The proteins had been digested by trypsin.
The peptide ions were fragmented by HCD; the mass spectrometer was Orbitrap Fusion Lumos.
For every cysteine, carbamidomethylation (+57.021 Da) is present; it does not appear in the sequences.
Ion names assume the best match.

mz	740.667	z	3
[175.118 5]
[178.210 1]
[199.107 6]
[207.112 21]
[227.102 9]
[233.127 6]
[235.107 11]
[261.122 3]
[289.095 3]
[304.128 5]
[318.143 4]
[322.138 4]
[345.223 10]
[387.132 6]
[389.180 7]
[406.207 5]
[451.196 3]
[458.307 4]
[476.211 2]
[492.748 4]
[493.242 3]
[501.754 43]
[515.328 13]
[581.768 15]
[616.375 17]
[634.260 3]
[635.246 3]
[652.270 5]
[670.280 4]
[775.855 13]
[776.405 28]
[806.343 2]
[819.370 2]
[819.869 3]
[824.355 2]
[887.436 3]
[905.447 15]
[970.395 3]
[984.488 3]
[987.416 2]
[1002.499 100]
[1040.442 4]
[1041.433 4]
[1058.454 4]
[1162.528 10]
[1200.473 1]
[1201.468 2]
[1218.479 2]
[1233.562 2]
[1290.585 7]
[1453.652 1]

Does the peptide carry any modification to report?
No, none to report.

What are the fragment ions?
y_1 +R 175.118 | y_3 +GI 345.223 | y_4 +L 458.307 | y_5 +G 515.328 | y_6 +T 616.375 | y_7 +C 776.405 | y_8 +E 905.447 | y_9 +P 1002.499 | y_9++ 501.754 | y_10 +C 1162.528 | y_10++ 581.768 | y_11 +A 1233.562 | y_12 +G 1290.585 | y_13 +Y 1453.652 | y_14++ +P 775.855 | y_15++ +S 819.370 | b_2 +SF 235.107 | b_3 +S 322.138 | b_6 +FNS 670.280 | b_9 +PYG 987.416 | b_10 +A 1058.454 | b_11 +C 1218.479 | y_8-H2O 887.436 | y_9-H2O 984.488 | y_9-H2O++ 492.748 | y_9-NH3++ 493.242 | b_3-H2O 304.128 | b_4-H2O 451.196 | b_6-H2O 652.270 | b_9-NH3 970.395 | b_10-H2O 1040.442 | b_10-NH3 1041.433 | b_11-H2O 1200.473 | a_2 207.112 | int(PE-CO) 199.107 | int(PE) 227.102 | int(PY-CO) 233.127 | int(PY) 261.122 | int(GAC) 289.095 | int(PYG) 318.143 | int(CPE) 387.132 | int(PYGA) 389.180 | y_15++ isotope 819.869 | b_11-H2O isotope 1201.468

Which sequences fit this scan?
SFSFNSPYGACPECTGLGIR 0.99

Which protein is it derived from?
UvrABC system protein A (uvrA, A0QYW4), residues 272 to 291.

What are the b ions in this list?
b2, b3, b6, b9, b10 and b11.